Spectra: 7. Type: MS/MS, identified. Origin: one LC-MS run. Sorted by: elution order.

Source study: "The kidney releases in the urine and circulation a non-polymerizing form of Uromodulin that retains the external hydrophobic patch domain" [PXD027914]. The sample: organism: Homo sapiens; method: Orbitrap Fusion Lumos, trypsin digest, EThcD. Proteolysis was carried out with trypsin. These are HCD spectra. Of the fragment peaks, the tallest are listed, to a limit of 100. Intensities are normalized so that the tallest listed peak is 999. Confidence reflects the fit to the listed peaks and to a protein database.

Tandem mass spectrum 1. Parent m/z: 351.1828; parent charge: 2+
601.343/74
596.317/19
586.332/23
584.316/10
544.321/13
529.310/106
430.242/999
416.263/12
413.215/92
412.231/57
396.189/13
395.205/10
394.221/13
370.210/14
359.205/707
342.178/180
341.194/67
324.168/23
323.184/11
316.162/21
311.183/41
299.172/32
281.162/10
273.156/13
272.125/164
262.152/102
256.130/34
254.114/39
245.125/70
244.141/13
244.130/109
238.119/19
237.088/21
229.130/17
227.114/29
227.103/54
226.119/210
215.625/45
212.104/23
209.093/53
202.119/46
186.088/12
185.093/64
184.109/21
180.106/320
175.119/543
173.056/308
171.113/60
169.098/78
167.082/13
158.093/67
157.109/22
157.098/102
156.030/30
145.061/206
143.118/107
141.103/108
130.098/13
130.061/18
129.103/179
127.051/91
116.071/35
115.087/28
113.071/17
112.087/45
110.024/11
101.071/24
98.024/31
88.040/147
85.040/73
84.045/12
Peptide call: DGVAPSR
Confidence in the match: very high
PTMs: none | Chemical formula: C28H48N10O11 | Calculated monoisotopic mass: 700.3504 Da | Neutral mass: 700.351 Da | Order not shown by the fragments: none
Peak annotations:
y1: 175.119
y2: 262.152
y3: 359.205
y4: 430.242
y4²⁺: 215.625
y5: 529.310
y6: 586.332
b2: 173.056
b3: 272.125
y1-H2O: 157.109
y1-NH3: 158.093
y2-H2O: 244.141
y2-NH3: 245.125
y3-H2O: 341.194
y4-H2O: 412.231
y4-NH3: 413.215
b3-H2O: 254.114
a1: 88.040
a2: 145.061
a3: 244.130
precursor-H2O²⁺: 342.178
int(GV-CO): 129.103
int(AP-CO): 141.103
int(VA-CO): 143.118
int(GV): 157.098
int(PS-H2O): 167.082
int(AP): 169.098
int(VA): 171.113
int(PS): 185.093
int(APS-H2O): 238.119
int(APS): 256.130
imm. R-NH3: 112.087

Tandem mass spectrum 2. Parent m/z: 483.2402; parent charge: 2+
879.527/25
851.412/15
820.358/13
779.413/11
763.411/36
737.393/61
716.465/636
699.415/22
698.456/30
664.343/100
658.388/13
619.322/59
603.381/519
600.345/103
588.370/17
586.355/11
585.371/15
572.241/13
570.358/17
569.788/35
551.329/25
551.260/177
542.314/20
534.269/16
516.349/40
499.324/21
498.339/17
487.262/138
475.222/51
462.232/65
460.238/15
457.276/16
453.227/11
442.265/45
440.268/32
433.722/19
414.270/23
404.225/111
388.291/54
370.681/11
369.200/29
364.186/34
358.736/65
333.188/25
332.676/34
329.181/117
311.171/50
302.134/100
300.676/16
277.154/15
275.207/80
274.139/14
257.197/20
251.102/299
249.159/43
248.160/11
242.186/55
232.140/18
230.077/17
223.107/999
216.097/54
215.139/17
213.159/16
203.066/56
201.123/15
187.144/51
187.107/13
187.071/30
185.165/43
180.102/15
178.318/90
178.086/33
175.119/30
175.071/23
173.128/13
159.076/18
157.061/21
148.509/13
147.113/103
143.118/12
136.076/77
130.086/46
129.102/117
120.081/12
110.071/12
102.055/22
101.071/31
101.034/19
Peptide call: SDVIM(ox)ATGR
Confidence in the match: high
PTMs: oxidation on M5 | Chemical formula: C38H68N12O15S | Calculated monoisotopic mass: 964.4648 Da | Neutral mass: 964.466 Da | Order not shown by the fragments: S1-D2
Peak annotations:
y1: 175.119
y2: 232.140
y3: 333.188
y4: 404.225
y5: 551.260
y6: 664.343
y6²⁺: 332.676
y7: 763.411
b2: 203.066
b3: 302.134
y5-CH4SO: 487.262
y6-CH4SO: 600.345
y6-CH4SO²⁺: 300.676
y7-CH4SO: 699.415
a2: 175.071
a3: 274.139
Likely co-fragmented peptide: SYISQLKK, 2+, precursor 483.78. Ions: y1 147.113, b2 251.102, y2 275.207, b3 364.186, y3 388.291, y4 516.349, y5 603.381, y6 716.465, y7 879.527

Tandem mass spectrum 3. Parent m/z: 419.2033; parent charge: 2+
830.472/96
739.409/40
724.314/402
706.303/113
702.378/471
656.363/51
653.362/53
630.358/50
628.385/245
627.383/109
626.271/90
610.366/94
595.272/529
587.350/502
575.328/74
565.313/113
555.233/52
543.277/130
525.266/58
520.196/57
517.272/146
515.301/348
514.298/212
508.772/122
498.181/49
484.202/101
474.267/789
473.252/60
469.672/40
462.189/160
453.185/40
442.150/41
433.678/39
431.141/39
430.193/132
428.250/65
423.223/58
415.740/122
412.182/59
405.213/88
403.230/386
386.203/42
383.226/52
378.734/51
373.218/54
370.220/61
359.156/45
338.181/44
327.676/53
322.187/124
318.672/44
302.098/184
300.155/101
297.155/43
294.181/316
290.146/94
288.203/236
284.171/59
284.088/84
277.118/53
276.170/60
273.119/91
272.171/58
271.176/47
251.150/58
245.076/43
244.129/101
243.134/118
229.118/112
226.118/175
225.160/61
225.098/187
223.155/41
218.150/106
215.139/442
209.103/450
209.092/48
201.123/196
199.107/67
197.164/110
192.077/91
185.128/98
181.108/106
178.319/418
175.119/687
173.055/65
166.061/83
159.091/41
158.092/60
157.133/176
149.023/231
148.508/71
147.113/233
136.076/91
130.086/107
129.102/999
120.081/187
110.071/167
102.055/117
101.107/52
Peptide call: LEGDEFK
Confidence in the match: very high
PTMs: none | Chemical formula: C37H56N8O14 | Calculated monoisotopic mass: 836.3916 Da | Neutral mass: 836.392 Da | Order not shown by the fragments: none
Peak annotations:
y1: 147.113
y2: 294.181
y3: 423.223
y5: 595.272
y6: 724.314
b2: 243.134
b3: 300.155
y1-H2O: 129.102
y1-NH3: 130.086
y2-H2O: 276.170
y3-H2O: 405.213
y6-H2O: 706.303
a2: 215.139
imm. K: 101.107
imm. E: 102.055
imm. F: 120.081
Likely co-fragmented peptide: KLADKDLALDR, 3+, precursor 419.91. Ions: y1 175.119, y2 290.146, y3 403.230, b4 428.250, y4 474.267, y5 587.350, y6 702.378, y7 830.472

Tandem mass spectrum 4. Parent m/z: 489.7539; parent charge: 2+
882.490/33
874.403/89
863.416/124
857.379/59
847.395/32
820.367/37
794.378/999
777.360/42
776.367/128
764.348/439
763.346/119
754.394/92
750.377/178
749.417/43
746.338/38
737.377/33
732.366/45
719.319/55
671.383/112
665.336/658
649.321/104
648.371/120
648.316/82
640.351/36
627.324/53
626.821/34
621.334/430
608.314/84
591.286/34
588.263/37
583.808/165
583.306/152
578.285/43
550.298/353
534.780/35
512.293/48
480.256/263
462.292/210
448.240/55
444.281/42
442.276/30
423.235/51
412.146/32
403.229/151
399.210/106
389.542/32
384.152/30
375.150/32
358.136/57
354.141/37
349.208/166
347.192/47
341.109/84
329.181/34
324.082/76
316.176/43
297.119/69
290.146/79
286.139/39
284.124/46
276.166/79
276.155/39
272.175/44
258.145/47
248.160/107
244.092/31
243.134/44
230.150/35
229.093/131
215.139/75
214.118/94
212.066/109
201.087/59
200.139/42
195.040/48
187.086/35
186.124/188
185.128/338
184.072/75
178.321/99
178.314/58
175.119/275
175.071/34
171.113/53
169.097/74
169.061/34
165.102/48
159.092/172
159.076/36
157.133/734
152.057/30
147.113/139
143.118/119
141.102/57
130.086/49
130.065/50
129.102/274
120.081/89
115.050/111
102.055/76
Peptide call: ALEGQGFTR
Confidence in the match: very high
PTMs: none | Chemical formula: C42H67N13O14 | Calculated monoisotopic mass: 977.4930 Da | Neutral mass: 977.493 Da | Order not shown by the fragments: A1-L2
Peak annotations:
y1: 175.119
y2: 276.166
y3: 423.235
y4: 480.256
y5: 608.314
y6: 665.336
y7: 794.378
b2: 185.128
y5-NH3: 591.286
y6-NH3: 648.316
y7-H2O: 776.367
a2: 157.133
imm. E: 102.055
imm. F: 120.081
Likely co-fragmented peptide: NNEAFIDR, 2+, precursor 489.74. Ions: b2 229.093, y2 290.146, b3 358.136, y3 403.229, y4 550.298, y5 621.334, y6 750.377

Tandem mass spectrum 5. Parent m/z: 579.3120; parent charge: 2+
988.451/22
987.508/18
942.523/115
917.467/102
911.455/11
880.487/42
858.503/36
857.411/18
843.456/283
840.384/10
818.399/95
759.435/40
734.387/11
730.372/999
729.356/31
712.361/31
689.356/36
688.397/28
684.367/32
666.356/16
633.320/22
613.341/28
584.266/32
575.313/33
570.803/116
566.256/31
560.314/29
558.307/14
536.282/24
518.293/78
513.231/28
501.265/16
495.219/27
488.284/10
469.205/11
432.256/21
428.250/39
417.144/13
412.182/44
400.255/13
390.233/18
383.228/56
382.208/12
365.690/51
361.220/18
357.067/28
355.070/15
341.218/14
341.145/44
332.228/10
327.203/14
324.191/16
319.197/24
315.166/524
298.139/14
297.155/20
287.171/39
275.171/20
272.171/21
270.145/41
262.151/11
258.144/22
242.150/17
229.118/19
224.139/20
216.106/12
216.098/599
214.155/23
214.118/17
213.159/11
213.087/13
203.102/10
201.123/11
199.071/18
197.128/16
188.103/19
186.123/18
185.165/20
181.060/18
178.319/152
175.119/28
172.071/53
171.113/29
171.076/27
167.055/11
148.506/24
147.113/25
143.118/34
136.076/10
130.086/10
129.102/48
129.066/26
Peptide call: TNVIPDQATAK
Confidence in the match: very high
PTMs: none | Chemical formula: C49H84N14O18 | Calculated monoisotopic mass: 1156.6088 Da | Neutral mass: 1156.609 Da | Order not shown by the fragments: T1-N2, T9-A10
Peak annotations:
y1: 147.113
y3: 319.197
y4: 390.233
y5: 518.293
y6: 633.320
y7: 730.372
y7²⁺: 365.690
y8: 843.456
y9: 942.523
b2: 216.098
b3: 315.166
b4: 428.250
y1-H2O: 129.102
y1-NH3: 130.086
y2-NH3: 201.123
y5-NH3: 501.265
y7-H2O: 712.361
b2-NH3: 199.071
b3-H2O: 297.155
b3-NH3: 298.139
a2: 188.103
a3: 287.171
a4: 400.255
precursor-NH3²⁺: 570.803
int(VI-CO): 185.165
int(NV-CO): 186.123
int(PD): 213.087
int(VI): 213.159
int(NV): 214.118
int(NVI): 327.203
int(PDQ): 341.145
int(PDQA): 412.182
int(PDQAT): 513.231
int(PDQATA): 584.266
Likely co-fragmented peptide: GSVKPNTPVVAIGADGKK, 3+, precursor 580.00. Ions: y3 332.228, y6 575.313, b7 684.367, y7 688.397, y8 759.435, y9 858.503, b9 880.487

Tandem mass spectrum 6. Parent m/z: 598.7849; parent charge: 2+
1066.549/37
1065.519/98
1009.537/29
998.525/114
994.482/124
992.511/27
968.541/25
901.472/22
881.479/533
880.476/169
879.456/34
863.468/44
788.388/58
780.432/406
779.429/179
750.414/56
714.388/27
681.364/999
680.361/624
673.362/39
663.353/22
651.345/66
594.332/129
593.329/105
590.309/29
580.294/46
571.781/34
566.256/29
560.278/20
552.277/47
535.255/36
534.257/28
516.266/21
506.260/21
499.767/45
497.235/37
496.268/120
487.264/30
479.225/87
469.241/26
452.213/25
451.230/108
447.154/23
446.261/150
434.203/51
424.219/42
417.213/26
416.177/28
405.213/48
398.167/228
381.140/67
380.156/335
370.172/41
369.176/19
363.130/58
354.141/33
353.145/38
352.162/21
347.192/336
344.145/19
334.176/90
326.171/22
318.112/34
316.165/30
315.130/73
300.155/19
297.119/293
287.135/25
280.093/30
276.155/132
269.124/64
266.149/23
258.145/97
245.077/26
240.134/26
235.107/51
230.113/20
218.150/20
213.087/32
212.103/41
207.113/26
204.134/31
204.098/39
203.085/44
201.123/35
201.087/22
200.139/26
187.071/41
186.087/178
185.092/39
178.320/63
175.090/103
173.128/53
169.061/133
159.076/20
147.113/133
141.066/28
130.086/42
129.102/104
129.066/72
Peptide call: MADEVVQGYKG
Confidence in the match: high
PTMs: none | Chemical formula: C51H81N13O18S | Calculated monoisotopic mass: 1195.5543 Da | Neutral mass: 1195.555 Da | Order not shown by the fragments: G8-Y9, K10-G11
Peak annotations:
y2: 204.134
y4: 424.219
y5: 552.277
y6: 651.345
y7: 750.414
y8: 879.456
y9: 994.482
y10: 1065.519
b2: 203.085
b3: 318.112
b4: 447.154
y5-NH3: 535.255
a2: 175.090
Likely co-fragmented peptide: EGQTVSFVAEK, 2+, precursor 597.80. Ions: y1 147.113, b2 187.071, y2 276.155, b3 315.130, y3 347.192, b4 416.177, y4 446.261, y5 593.329, y6 680.361, y7 779.429, y8 880.476

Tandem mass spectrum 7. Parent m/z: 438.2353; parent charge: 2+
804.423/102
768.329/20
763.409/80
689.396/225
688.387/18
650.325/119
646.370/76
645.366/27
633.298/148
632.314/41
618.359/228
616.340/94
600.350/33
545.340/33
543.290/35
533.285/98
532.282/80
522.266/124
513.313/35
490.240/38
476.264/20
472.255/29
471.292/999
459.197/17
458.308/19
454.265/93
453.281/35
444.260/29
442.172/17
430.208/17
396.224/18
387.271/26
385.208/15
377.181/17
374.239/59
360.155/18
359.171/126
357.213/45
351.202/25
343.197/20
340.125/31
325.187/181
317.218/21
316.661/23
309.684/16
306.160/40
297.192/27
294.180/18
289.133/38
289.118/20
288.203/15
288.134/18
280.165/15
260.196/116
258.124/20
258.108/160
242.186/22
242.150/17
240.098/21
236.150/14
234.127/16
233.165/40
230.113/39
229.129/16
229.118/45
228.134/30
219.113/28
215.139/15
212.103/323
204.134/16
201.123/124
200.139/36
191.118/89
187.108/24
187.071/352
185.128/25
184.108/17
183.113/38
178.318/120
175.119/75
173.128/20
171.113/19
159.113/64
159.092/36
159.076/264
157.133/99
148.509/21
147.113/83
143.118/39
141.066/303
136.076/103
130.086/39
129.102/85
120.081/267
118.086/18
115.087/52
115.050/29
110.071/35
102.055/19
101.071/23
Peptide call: ADAFPNLK
Confidence in the match: very high
PTMs: none | Chemical formula: C40H62N10O12 | Calculated monoisotopic mass: 874.4549 Da | Neutral mass: 874.456 Da | Order not shown by the fragments: none
Peak annotations:
y1: 147.113
y2: 260.196
y3: 374.239
y4: 471.292
y4²⁺: 236.150
y5: 618.359
y5²⁺: 309.684
y6: 689.396
y7: 804.423
b2: 187.071
b3: 258.108
y1-H2O: 129.102
y1-NH3: 130.086
y2-H2O: 242.186
y3-NH3: 357.213
y4-H2O: 453.281
y4-NH3: 454.265
b3-H2O: 240.098
a2: 159.076
a3: 230.113
int(PN-CO): 184.108
int(AF-CO): 191.118
int(NL-CO): 200.139
int(PN): 212.103
int(AF): 219.113
int(NL): 228.134
int(PNL): 325.187
int(FPN): 359.171
int(AFPN): 430.208
int(FPNL): 472.255
imm. F: 120.081